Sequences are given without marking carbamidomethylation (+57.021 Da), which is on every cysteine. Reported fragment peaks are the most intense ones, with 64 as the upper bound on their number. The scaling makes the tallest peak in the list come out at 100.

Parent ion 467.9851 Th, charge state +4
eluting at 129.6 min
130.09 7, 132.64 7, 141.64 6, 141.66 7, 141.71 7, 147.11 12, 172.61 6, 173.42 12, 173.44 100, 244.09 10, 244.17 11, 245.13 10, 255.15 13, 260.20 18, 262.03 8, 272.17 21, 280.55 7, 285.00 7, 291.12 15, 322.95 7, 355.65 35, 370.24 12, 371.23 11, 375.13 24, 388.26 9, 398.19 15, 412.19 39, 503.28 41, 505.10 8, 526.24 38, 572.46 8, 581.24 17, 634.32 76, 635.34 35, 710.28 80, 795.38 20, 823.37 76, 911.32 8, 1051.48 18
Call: GRHDDELIDALMDQLK, probability 0.99
PTMs: none
Monoisotopic mass: 1867.9098 Da
Precursor mass error: +0.8 ppm
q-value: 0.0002
Protein match: Coiled-coil domain-containing protein 13 (Ccdc13, D3YV10)
Taxon: Mus musculus
Order not shown by the fragments: G1-D5, I8-D9, A10-L11
Identified fragments: 130.09 = y(1)-17, 147.11 = y(1), 244.09 = DQ internal, 260.20 = y(2), 291.12 = b(5)^2, 355.65 = b(6)^2, 370.24 = y(3)-18, 371.23 = y(3)-17, 375.13 = MDQ internal, 388.26 = y(3), 412.19 = b(7)^2, 503.28 = y(4), 526.24 = b(9)^2, 581.24 = b(5), 634.32 = y(5), 710.28 = b(6), 823.37 = b(7), 1051.48 = b(9)

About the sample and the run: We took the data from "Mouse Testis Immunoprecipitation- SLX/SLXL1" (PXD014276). Species of origin: Mus musculus. Recorded for this sample: material: testis lysate; treatment: SLX/SLXL1 antibody immunoprecipitation. The peptides come from proteins digested with trypsin. Ions fragmented via HCD.